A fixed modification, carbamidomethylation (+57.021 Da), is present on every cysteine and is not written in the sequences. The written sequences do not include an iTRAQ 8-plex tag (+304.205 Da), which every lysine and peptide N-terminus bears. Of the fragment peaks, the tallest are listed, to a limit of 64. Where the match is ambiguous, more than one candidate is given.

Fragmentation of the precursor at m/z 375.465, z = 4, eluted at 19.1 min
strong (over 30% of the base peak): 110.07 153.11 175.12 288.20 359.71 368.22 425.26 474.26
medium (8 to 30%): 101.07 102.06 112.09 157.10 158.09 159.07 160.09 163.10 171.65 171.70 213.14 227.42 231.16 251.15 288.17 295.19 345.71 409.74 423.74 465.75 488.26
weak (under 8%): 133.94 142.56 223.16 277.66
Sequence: RQEQEVHLR, probability 99%
Modifications: only the fixed ones | Elemental formula: C56[13C]7H107N22[15N]O19 | Calculated monoisotopic mass: 1497.8319 Da | Share of listed intensity explained: 59% | Cleavages seen: 8 of 8 | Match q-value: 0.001 | From protein: Trichoplein keratin filament-binding protein (TCHP, A0A8C2SK02) | Location: 25-33 | Precursor neutral mass: 1497.831 Da
Fragment annotation: Imm-H at 110.07; y1 at 175.12; y2 at 288.20; b3(2+) at 359.71; y3 at 425.26; Imm-E at 102.06; b4(2+) at 423.74; y3(2+) at 213.14; b5(2+) at 488.26; b1(2+) at 231.16; y1-NH3 at 158.09; Imm-R-NH3 at 112.09; Imm-Q at 101.07; b2(2+) at 295.19; internal HL at 251.15

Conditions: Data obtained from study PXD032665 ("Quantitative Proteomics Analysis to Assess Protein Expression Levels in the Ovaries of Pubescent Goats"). The biological source of the sample is Capra hircus. Conditions of this sample: strain: Anhui white goat; material: ovary; itraq mix: prepubertal and pubertal ovaries. Proteins were digested with trypsin. Spectrometer: Q Exactive HF.